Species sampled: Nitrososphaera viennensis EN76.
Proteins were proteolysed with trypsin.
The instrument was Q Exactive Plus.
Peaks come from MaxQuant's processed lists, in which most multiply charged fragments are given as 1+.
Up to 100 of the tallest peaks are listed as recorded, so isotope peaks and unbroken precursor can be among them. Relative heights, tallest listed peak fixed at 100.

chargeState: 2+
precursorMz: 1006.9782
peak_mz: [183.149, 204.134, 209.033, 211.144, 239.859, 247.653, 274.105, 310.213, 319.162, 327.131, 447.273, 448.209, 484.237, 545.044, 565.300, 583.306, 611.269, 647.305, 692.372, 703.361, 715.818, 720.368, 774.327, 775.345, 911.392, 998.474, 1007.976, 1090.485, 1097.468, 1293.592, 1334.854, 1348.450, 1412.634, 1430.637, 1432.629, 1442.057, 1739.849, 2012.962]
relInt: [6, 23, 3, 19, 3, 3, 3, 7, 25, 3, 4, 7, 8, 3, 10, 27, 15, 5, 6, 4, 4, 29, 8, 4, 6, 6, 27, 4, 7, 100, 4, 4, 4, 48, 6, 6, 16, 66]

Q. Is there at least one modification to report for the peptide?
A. No modifications to list.

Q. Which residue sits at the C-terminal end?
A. K (lysine).

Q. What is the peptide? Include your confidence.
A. DGTPLVHPVWHYYEDGK
Match confidence: 99%

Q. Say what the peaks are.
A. y2 204.134, y3 319.162, y4 448.209, y5 611.269, y6 774.327, y7 911.392, y8 1097.468, y10 1293.592, y10 2+ 647.305, y11 1430.637, y11 2+ 715.818, y14 1739.849, b3 274.105, b5 484.237, b6 583.306, b7 720.368, y11-H2O 1412.634, b6-H2O 565.300, a7 692.372, parent-NH3 2+ 998.474, parent 2012.962, internal-PL-CO 183.149, internal-PL 211.144, internal-PLV 310.213, internal-YY 327.131, internal-PLVH 447.273

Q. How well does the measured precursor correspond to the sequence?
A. Theory gives m/z 1006.9787; the error is then -0.5 ppm.

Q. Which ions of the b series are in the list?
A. b3, b5, b6 and b7.